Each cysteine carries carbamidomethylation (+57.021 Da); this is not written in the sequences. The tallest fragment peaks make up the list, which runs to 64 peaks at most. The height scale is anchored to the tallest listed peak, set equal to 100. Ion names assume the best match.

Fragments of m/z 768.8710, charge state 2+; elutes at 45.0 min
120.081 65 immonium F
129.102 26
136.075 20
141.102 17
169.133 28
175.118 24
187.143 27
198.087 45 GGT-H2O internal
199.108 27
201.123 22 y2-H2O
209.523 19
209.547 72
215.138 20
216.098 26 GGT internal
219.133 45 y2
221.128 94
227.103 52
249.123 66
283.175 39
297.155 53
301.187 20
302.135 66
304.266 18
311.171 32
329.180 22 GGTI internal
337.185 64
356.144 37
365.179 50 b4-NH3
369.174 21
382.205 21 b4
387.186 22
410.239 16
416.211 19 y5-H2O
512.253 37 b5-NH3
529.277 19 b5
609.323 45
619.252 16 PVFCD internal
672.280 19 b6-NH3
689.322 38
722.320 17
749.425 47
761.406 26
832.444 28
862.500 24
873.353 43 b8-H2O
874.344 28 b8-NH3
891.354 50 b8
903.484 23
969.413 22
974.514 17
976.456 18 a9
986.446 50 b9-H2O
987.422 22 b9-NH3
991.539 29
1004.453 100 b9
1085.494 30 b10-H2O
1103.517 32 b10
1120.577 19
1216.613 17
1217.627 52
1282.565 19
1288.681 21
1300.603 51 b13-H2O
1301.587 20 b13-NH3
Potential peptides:
* QGPVFCDSIVGGTIS (confidence 90%)
PTMs: only the fixed ones | Theoretical neutral mass: 1535.7290 Da | Intensity explained: 39% | Backbone bonds with an ion: 6 of 14 | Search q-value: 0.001 | Source protein: tRNA binding domain-containing protein (TGGT1_223140, S7UK62) | Location: 458-472 | Species: Toxoplasma gondii

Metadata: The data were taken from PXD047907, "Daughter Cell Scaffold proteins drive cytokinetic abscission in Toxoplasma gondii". The origin of the sample is Toxoplasma gondii GT1. The sample: material: tachyzoites. Proteins were subjected to digestion with trypsin. The measurements were made on Q Exactive.